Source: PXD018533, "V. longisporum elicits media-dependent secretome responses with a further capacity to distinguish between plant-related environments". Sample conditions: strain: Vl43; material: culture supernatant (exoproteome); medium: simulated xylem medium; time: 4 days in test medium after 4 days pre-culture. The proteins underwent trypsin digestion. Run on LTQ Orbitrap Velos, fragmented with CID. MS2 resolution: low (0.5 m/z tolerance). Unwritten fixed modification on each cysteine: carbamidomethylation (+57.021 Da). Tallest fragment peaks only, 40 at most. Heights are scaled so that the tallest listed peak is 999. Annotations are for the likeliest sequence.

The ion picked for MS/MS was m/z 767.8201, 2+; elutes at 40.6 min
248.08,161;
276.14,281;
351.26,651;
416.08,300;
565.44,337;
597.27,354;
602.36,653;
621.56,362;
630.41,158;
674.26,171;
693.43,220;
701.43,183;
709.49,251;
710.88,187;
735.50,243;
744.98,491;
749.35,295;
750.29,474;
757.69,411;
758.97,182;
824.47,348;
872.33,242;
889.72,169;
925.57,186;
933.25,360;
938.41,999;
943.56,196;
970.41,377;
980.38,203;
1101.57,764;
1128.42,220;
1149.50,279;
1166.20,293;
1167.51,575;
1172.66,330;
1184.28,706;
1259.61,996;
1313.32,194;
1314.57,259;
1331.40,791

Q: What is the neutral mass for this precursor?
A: Applying (m/z − 1.00728) × 2 yields 1533.626 Da.

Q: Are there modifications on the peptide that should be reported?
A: No reportable modification.

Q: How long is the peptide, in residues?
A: 13 residues long.

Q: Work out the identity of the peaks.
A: 248.08 a2 | 276.14 b2 | 351.26 y3 | 565.44 y5 | 597.27 b5 | 630.41 y11^2+ | 693.43 b6-H2O | 701.43 y12-H2O^2+ | 758.97 precursor-H2O^2+ | 824.47 y7 | 938.41 y8 | 970.41 b8 | 1101.57 y9 | 1167.51 b10-NH3 | 1172.66 y10 | 1259.61 y11 | 1314.57 b11-NH3

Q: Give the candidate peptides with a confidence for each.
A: DCSAYNCVDVFGK - 99%